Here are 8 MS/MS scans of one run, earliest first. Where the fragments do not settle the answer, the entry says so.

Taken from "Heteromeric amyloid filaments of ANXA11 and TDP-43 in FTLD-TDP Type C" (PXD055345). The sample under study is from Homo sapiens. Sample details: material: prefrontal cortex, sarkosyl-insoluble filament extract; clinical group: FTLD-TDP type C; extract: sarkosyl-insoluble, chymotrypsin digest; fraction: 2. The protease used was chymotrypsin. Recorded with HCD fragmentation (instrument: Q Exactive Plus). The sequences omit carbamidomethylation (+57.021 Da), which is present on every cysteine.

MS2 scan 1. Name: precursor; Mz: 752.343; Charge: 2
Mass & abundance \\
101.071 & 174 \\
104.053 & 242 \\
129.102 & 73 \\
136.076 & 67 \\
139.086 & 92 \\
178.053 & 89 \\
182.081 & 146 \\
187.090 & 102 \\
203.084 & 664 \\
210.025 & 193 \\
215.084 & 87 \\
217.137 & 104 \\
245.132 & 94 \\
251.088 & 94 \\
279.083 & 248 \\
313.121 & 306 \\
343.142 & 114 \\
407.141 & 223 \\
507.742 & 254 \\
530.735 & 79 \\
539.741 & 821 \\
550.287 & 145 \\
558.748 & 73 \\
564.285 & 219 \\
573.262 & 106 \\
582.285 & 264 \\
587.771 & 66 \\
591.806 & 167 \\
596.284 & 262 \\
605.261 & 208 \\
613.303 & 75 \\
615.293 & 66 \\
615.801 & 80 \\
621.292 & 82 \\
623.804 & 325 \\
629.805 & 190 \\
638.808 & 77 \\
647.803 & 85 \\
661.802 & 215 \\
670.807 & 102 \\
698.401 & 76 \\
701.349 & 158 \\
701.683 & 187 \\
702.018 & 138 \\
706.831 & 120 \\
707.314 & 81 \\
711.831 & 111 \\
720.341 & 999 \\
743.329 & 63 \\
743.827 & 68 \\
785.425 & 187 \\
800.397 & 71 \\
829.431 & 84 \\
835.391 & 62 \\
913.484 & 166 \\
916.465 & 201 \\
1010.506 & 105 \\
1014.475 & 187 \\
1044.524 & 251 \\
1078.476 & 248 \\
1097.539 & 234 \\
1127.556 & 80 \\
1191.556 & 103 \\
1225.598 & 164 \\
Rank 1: M[Oxidation]MQSGRKGADIMY (60%); MM[Oxidation]QSGRKGADIMY (40%)
Fragment matches (first sequence): 720.341 (parent-64^2); 539.741 (b10^2); 313.121 (y2); 596.284 (b11^2); 1078.476 (b10); 279.083 (b2); 104.053 (imm M); 1097.539 (y10); 407.141 (b3); 661.802 (b12^2); 1014.475 (b10-64); 101.071 (imm Q); 1225.598 (y11); 182.081 (y1); 343.142 (b3-64); 1010.506 (y9); 1191.556 (b11); 251.088 (a2); 215.084 (b2-64); 1127.556 (b11-64); 530.735 (b10-18^2); 613.303 (y11^2); 743.827 (parent-17^2); 136.076 (imm Y); 587.771 (b11-17^2); 743.329 (parent-18^2); 835.391 (b7)

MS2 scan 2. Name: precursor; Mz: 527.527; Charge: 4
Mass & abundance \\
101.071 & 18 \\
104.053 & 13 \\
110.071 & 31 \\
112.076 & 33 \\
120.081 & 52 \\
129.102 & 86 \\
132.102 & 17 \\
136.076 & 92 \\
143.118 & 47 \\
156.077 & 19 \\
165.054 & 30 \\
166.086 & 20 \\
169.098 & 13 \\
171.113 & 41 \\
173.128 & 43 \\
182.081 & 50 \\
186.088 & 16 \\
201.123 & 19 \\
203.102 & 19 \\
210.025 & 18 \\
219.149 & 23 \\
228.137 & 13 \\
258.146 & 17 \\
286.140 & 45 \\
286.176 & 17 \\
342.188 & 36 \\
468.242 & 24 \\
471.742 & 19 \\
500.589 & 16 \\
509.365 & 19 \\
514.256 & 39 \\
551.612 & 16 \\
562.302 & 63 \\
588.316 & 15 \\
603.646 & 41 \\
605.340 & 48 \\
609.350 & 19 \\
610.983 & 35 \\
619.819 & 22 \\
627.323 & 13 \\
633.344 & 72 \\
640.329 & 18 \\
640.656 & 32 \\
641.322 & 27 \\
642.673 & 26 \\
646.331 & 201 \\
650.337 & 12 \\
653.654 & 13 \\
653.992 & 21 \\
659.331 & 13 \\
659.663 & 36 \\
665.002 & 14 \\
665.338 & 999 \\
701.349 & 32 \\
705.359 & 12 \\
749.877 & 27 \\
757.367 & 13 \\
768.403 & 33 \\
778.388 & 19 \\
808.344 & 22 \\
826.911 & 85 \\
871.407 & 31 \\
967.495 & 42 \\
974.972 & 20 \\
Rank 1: LGQRPGPYDRPIGGR[Dimethyl]GGYY (75%); LGQRPGPYDR[Dimethyl]PIGGRGGYY (5%)
Fragment matches (first sequence): 665.338 (y18^3); 646.331 (y17^3); 136.076 (imm Y); 826.911 (y15^2); 562.302 (y10^2); 182.081 (y1); 143.118 (a2); 967.495 (y9); 171.113 (b2); 603.646 (y16^3); 342.188 (internal GQR); 701.349 (y12^2); 749.877 (y13^2); 642.673 (b18^3); 619.819 (y11^2); 778.388 (y14^2); 609.350 (b6); 101.071 (imm Q); 186.088 (internal GQ); 551.612 (y15^3); 588.316 (b17^3); 757.367 (y7); 228.137 (b4^2)

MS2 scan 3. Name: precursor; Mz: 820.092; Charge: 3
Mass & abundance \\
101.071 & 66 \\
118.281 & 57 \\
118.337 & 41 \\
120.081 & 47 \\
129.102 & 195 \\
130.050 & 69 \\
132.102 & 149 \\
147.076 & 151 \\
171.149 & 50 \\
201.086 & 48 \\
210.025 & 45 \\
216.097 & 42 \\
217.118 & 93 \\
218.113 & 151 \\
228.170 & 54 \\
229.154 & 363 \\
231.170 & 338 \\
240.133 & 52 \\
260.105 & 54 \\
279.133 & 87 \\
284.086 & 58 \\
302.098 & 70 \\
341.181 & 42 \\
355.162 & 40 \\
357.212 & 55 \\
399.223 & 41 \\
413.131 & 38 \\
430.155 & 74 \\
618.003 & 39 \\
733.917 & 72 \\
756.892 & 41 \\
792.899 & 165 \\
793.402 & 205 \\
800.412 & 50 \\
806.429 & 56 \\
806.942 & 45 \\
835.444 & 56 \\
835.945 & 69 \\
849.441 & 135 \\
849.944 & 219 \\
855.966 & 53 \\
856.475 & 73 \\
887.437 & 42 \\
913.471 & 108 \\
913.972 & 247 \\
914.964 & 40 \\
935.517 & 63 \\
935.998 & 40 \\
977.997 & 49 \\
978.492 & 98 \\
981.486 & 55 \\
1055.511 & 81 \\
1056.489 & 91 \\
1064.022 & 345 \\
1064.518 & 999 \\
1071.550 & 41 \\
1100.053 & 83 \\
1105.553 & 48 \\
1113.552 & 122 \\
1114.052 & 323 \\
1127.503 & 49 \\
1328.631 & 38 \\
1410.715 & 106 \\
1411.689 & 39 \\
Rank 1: VKEISQDSLAARDGNIQEGDVVL picked at isotope +2 (98%)
Fragment matches: 1064.518 (b20^2 iso1); 1064.022 (b20^2); 231.170 (y2); 1114.052 (b21^2 iso1); 913.972 (b17^2 iso1); 849.944 (b16^2 iso1); 793.402 (b15^2 iso1); 792.899 (b15^2); 132.102 (y1); 849.441 (b16^2); 1113.552 (b21^2); 913.471 (b17^2); 978.492 (b18^2 iso1); 1055.511 (b20-17^2); 430.155 (internal QEGD); 302.098 (internal EGD); 101.071 (imm Q); 284.086 (internal EGD-18); 357.212 (b3); 228.170 (b2); 800.412 (b7); 977.997 (b18^2); 887.437 (b8)

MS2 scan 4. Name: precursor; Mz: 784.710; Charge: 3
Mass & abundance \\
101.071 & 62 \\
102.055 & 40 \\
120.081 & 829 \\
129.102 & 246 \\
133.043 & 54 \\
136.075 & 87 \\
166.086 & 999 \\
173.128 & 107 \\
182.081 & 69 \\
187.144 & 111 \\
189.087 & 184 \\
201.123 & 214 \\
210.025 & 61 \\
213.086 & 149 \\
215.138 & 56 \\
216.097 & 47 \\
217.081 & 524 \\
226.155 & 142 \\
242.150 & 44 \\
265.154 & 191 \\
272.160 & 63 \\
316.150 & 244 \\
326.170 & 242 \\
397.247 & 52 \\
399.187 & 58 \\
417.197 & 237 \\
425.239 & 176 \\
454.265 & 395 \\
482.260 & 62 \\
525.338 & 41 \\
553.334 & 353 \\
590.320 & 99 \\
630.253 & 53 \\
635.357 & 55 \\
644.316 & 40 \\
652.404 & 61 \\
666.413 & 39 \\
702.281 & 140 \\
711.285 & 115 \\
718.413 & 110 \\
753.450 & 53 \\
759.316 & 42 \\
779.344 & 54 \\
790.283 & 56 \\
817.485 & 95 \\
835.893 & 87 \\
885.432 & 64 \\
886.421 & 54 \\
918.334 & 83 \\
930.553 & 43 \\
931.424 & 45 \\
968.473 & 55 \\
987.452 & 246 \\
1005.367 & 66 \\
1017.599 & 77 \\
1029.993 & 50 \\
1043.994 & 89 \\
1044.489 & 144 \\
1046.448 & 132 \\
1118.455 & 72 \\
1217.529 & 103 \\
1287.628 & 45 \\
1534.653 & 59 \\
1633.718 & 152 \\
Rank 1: SEVTPKCEDCQSLVKPDIVF picked at isotope +1 (90%)
Fragment matches: 166.086 (y1); 120.081 (imm F); 217.081 (b2); 454.265 (internal KPDI); 987.452 (b17^2); 316.150 (b3); 326.170 (internal PDI); 417.197 (b4); 201.123 (internal VT); 265.154 (y2); 189.087 (a2); 425.239 (internal PDIV); 1633.718 (b14); 213.086 (internal PD); 1044.489 (b18^2 iso1); 226.155 (internal PK); 702.281 (b12-18^2); 1046.448 (b9); 711.285 (b12^2); 718.413 (y6); 173.128 (internal VT-28); 590.320 (y5); 817.485 (y7); 1043.994 (b18^2); 1017.599 (y9); 101.071 (imm Q); 1534.653 (b13); 399.187 (b4-18); 790.283 (internal PKCEDC); 133.043 (imm C(cam)); 630.253 (internal PKCED); 216.097 (internal QS); 931.424 (b8); 759.316 (b13-17^2); 102.055 (imm E)

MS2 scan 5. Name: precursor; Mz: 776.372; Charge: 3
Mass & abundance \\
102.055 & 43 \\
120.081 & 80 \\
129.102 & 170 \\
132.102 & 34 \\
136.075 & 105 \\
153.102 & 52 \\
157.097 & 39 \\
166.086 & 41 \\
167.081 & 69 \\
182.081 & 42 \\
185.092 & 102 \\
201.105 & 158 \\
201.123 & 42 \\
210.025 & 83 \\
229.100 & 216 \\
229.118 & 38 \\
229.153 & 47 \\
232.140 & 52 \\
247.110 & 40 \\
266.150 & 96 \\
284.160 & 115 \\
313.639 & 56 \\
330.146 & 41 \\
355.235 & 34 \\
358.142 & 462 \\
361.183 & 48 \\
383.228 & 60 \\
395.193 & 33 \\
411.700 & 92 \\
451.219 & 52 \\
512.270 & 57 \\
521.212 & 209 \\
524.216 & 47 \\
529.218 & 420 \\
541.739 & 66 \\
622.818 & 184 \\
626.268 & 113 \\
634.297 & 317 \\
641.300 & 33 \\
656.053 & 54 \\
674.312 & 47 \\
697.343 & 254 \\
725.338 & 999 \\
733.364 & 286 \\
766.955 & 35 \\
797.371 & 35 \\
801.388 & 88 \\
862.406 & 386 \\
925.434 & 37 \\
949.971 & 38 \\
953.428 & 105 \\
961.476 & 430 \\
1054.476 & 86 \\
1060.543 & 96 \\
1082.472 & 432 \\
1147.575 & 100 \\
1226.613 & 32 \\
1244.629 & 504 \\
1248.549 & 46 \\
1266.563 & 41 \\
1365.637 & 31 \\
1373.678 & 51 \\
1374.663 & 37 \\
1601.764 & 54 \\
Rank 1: RCPDPVPMEPSVVEVICERG picked at isotope +1 (99%)
Fragment matches: 725.338 (b6); 1244.629 (y11); 358.142 (internal PME); 1082.472 (b9); 961.476 (y8); 529.218 (b4); 862.406 (y7); 634.297 (y5); 733.364 (y6); 697.343 (a6); 229.100 (internal PM); 521.212 (y4); 622.818 (y11^2); 201.105 (internal PM-28); 284.160 (internal PSV); 626.268 (b5); 953.428 (b8); 185.092 (internal PS); 1147.575 (y10); 266.150 (internal PSV-18); 1060.543 (y9); 411.700 (b7^2); 801.388 (y14^2); 1054.476 (a9); 167.081 (internal PS-18); 541.739 (b9^2); 383.228 (internal PSVV); 512.270 (internal PSVVE); 313.639 (b5^2); 1601.764 (y14); 232.140 (y2); 1373.678 (y12); 361.183 (y3); 674.312 (b12-18^2); 1248.549 (b11-18); 102.055 (imm E); 201.123 (internal VE-28); 1266.563 (b11); 157.097 (internal PS-28); 229.118 (internal VE); 925.434 (a8); 797.371 (b14^2); 641.300 (internal PMEPSV); 1226.613 (y11-18); 1365.637 (b12)

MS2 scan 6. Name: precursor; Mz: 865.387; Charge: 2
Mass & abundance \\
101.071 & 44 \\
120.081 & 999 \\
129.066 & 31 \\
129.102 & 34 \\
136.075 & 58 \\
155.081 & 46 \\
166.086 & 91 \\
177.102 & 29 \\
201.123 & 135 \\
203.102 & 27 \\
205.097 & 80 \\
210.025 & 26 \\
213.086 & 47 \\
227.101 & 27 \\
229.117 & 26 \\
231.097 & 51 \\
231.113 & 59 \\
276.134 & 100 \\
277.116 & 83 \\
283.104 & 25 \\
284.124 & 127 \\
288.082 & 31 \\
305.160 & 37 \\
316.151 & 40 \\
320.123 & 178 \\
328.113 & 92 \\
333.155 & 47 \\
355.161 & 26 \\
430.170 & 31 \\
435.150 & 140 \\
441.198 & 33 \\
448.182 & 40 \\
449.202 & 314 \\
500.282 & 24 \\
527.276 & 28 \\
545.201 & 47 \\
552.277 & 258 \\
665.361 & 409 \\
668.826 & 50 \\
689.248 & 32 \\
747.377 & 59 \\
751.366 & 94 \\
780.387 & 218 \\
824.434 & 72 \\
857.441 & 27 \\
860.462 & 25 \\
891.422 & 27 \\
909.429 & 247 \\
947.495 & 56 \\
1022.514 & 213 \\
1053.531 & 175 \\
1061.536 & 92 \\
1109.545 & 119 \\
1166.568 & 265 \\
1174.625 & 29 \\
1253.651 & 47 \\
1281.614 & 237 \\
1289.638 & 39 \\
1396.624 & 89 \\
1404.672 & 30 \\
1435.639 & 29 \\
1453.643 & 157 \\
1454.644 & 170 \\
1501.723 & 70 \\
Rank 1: GAFGDDGSLEDIRTEF picked at isotope +1 (99%)
Fragment matches: 120.081 (imm F); 665.361 (y5); 1166.568 (y10); 552.277 (y4); 909.429 (y7); 780.387 (y6); 1022.514 (y8); 320.123 (internal FGD); 1454.644 (y13 iso1); 1453.643 (y13); 435.150 (internal FGDD); 201.123 (internal SL); 1109.545 (y9); 276.134 (b3); 166.086 (y1); 1396.624 (y12); 277.116 (y2-18); 205.097 (internal FG); 231.097 (internal TE); 213.086 (internal TE-18); 333.155 (b4); 545.201 (b6-18); 101.071 (a2); 448.182 (b5); 305.160 (a4); 689.248 (b8-18); 288.082 (internal GDD); 430.170 (b5-18); 129.066 (b2); 1435.639 (y13-18); 177.102 (internal FG-28); 891.422 (y7-18); 203.102 (internal TE-28); 229.117 (internal DI); 500.282 (internal IRTE)

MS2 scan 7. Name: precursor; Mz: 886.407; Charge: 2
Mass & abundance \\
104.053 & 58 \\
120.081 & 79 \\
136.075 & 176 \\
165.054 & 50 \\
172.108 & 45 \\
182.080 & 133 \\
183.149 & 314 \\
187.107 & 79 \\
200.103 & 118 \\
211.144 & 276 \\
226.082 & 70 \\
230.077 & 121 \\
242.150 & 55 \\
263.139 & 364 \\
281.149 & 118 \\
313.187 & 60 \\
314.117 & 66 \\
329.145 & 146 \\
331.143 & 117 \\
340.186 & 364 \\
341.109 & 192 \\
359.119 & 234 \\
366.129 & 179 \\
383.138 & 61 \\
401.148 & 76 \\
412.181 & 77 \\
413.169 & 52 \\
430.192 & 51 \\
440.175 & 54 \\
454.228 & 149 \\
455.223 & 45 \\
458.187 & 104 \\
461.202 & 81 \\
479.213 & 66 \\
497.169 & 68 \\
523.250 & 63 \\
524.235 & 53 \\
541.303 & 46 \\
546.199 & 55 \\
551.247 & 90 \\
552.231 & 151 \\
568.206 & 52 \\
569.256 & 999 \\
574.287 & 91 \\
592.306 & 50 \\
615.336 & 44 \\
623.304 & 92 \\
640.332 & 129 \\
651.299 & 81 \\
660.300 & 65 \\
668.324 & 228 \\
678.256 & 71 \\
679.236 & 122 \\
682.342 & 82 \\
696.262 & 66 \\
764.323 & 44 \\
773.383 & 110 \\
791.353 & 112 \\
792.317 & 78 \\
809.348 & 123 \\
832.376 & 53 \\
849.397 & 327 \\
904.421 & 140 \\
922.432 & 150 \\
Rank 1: QAMSYDLLPIEN[Deamidated]DVY (70%); QAMSYDLLPIENDVY picked at isotope +1 (20%)
Fragment matches (first sequence): 263.139 (y2-18); 340.186 (internal PIE); 366.129 (internal SYD); 136.075 (imm Y); 922.432 (b8); 904.421 (b8-18); 182.080 (y1); 809.348 (b7); 679.236 (b6-17); 200.103 (b2); 281.149 (y2); 331.143 (b3); 792.317 (b7-17); 401.148 (b4-17); 678.256 (b6-18); 497.169 (internal MSYD); 479.213 (internal SYDL); 696.262 (b6); 314.117 (b3-17); 104.053 (imm M); 832.376 (y7-18); 172.108 (a2)

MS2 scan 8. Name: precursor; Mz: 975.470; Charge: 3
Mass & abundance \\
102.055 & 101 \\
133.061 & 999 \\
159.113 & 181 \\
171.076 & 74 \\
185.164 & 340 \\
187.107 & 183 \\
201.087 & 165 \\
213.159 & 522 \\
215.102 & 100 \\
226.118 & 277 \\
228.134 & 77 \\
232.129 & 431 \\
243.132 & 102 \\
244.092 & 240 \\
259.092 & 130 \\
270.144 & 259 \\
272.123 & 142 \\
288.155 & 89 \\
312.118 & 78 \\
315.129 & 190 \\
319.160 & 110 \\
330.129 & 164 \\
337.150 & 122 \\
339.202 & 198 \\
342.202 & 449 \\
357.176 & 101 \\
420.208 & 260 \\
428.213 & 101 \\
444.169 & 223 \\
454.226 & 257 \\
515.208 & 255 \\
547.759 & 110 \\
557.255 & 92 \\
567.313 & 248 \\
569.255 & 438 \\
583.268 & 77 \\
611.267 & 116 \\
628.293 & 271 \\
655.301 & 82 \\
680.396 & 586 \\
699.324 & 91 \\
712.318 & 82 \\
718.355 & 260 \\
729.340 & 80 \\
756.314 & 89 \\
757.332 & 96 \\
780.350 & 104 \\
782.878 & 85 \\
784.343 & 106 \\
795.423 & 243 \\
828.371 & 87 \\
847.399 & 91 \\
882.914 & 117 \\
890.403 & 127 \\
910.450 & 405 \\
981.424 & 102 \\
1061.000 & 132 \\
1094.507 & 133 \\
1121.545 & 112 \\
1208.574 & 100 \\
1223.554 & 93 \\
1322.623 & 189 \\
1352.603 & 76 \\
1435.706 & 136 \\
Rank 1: LVEPQIDDPNSNLEEAINEAEAITSVN (99%)
Fragment matches: 133.061 (y1); 680.396 (b6); 213.159 (b2); 342.202 (b3); 569.255 (internal PQIDD); 232.129 (y2); 910.450 (b8); 185.164 (a2); 226.118 (internal PQ); 420.208 (y4); 270.144 (internal TSV-18); 454.226 (internal VEPQ); 567.313 (b5); 795.423 (b7); 244.092 (internal NE); 444.169 (internal NEAE); 339.202 (internal PQI); 315.129 (internal NEA); 1322.623 (b12); 187.107 (internal SV); 159.113 (internal SV-28); 201.087 (internal EA); 330.129 (internal EEA); 272.123 (internal AEA); 1435.706 (b13); 259.092 (internal EE); 1121.545 (b10); 319.160 (y3); 243.132 (internal LE); 102.055 (imm E); 428.213 (internal EAIN); 357.176 (internal QID); 215.102 (y2-17); 1208.574 (b11); 288.155 (internal TSV); 655.301 (internal PNSNLE); 312.118 (internal EEA-18); 228.134 (internal NL)